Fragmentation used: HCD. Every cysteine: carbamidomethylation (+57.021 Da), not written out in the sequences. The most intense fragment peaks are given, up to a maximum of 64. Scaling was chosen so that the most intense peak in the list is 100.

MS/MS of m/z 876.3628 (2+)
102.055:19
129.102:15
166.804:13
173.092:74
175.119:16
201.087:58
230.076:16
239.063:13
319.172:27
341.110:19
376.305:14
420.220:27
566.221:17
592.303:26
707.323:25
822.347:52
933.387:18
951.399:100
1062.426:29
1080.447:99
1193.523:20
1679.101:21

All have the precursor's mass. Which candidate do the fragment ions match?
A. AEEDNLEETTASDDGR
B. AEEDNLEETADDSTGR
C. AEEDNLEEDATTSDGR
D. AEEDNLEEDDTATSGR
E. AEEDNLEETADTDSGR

D

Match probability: 0.99
Ion assignments:
175.119 → y1
319.172 → y3
420.220 → y4
592.303 → y6
707.323 → y7
822.347 → y8
951.399 → y9
1080.447 → y10
1193.523 → y11
201.087 → b2
933.387 → y9-H2O
1062.426 → y10-H2O
173.092 → a2
230.076 → int. DN
102.055 → immonium E